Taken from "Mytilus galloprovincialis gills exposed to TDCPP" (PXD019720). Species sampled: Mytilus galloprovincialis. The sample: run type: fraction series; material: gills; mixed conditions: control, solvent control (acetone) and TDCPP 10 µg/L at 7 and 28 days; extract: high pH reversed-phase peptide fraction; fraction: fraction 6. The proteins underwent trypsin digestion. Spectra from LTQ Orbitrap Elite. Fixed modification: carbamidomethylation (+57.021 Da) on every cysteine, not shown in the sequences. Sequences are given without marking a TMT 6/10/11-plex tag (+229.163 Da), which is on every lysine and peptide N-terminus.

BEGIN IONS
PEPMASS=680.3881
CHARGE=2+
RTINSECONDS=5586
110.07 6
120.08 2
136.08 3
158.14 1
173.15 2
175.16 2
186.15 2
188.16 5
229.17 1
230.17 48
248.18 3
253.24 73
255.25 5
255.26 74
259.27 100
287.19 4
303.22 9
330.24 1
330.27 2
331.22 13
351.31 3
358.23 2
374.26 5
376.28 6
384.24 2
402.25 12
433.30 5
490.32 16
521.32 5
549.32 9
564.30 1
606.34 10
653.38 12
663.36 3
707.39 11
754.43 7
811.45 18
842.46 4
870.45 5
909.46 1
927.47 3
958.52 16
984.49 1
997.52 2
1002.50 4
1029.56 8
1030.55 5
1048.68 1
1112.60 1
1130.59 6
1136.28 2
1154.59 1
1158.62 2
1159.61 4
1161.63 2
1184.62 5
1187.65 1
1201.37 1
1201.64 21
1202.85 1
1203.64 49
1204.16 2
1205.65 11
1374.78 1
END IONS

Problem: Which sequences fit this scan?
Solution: TAFGTYGGK (almost certain, 99%)

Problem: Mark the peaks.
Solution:
mz,ion
376.28,y1+
433.30,y2+
490.32,y3+
653.38,y4+
754.43,y5+
811.45,y6+
958.52,y7+
1029.56,y8+
331.22,b1+
402.25,b2+
549.32,b3+
606.34,b4+
707.39,b5+
870.45,b6+
927.47,b7+
984.49,b8+
384.24,b2-H2O+
909.46,b7-H2O+
303.22,a1+
374.26,a2+
521.32,a3+
842.46,a6+
120.08,immonium F
136.08,immonium Y
230.17,whole tag